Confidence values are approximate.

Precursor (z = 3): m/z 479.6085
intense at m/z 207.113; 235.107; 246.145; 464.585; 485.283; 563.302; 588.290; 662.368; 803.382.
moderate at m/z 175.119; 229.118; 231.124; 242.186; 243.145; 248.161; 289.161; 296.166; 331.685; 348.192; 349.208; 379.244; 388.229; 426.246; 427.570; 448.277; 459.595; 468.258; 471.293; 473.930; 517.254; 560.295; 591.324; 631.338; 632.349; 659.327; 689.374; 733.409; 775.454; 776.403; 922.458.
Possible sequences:
  LKHPDLAVDVTTK [almost certain, 99%]
Modifications: none | Formula: C64H109N17O20 | Theoretical neutral mass: 1435.8035 Da | Share of listed intensity explained: 24% | Bond coverage: 9 of 12 | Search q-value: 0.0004 | Precursor neutral mass: 1435.804 Da | Residues the ladder does not order: L1-K2, P4-D5, T12-K13
Fragment ions: {"b2+": 242.19, "y2+": 248.16, "b5++": 296.17, "y6++": 331.69, "y3+": 349.21, "b3+": 379.24, "b7++": 388.23, "y4+": 448.28, "p-NH3+++": 473.93, "y5+": 563.30, "b5+": 591.32, "y6+": 662.37, "y7+": 733.41, "b7+": 775.45}

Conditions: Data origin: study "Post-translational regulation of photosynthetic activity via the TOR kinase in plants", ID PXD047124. Derived from Nicotiana benthamiana. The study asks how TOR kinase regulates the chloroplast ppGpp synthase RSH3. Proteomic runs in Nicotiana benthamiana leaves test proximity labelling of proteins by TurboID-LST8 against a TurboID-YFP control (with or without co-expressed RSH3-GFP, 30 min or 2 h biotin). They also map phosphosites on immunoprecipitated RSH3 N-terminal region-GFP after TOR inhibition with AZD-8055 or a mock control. Experimental condition: material: leaf; treatment: AZD-8055 (TOR inhibitor); dose: 10 µM. Cleavage enzyme: trypsin. Measured on Q Exactive (HCD).